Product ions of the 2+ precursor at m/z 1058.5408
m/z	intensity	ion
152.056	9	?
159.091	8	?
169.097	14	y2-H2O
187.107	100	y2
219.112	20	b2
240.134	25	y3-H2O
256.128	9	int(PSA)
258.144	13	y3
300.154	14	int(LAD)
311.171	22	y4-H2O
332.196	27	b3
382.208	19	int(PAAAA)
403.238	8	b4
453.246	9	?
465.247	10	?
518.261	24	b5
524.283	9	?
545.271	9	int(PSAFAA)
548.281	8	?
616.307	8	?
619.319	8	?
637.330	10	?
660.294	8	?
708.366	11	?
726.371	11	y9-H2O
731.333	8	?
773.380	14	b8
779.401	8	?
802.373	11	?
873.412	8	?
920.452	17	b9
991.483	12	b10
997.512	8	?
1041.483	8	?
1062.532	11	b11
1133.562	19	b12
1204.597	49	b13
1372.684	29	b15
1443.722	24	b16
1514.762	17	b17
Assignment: AFLADPSAFAAAAPAAAATTAAPA
Est. probability: 0.99
Alternatives: none
Modified residues: none
Monoisotopic mass: 2115.0637 Da
Precursor error: +1.6 ppm
Matched intensity: 77%
Backbone bonds with an ion: 15 of 23
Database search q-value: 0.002
Protein match: Large ribosomal subunit protein uL10 (Rplp0, P14869)
Location: 267-290
Taxon: Mus musculus

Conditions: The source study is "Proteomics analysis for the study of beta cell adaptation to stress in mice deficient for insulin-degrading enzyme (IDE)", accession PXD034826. Source species: Mus musculus. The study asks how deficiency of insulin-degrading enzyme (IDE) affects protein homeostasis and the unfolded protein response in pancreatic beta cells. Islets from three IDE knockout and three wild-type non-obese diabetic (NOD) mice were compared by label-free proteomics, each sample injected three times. Conditions of this sample: strain: NOD; material: pancreatic islets. The protease here was trypsin. Instrument = timsTOF. Peaks come from MaxQuant's processed lists, in which most multiply charged fragments are given as 1+.